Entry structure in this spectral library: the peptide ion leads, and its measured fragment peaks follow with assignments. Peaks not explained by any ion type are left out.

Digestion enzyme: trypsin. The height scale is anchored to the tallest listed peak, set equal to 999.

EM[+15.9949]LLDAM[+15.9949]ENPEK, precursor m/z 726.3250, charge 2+
84.044 210 = E-H2O immonium
86.098 315 = L/I immonium
227.103 262 = int(PE)
259.076 999 = b2-H2O
277.085 472 = b2
372.155 420 = b3-H2O
373.209 681 = y3
470.215 105 = y4-NH3
485.241 105 = b4-H2O
487.262 105 = y4
598.284 105 = y5-H2O
616.298 105 = y5
699.321 52 = y6-CH4SO
834.361 210 = y7
949.384 105 = y8
998.489 108 = y9-CH4SO
1175.561 52 = y10
Confidence: very strong, 99%

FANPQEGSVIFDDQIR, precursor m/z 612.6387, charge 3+
120.078 897 = F immonium
175.115 323 = y1
191.113 291 = a2
226.117 366 = int(PQ)
288.203 121 = y2
333.160 121 = b3
340.164 146 = int(NPQ)
355.160 607 = int(PQE)
398.258 121 = y3-H2O
412.182 243 = int(PQEG)
416.268 559 = y3
514.256 97 = y4-NH3
531.292 754 = y4
629.300 170 = y5-NH3
646.312 644 = y5
687.313 97 = b6
727.340 73 = b7-NH3
776.355 97 = y6-NH3
793.398 999 = y6
803.384 73 = a8
813.374 121 = b8-H2O
831.401 80 = b8
906.483 486 = y7
1005.556 73 = y8
1092.580 49 = y9
1149.612 54 = y10
1278.672 73 = y11
Confidence: very strong, 99%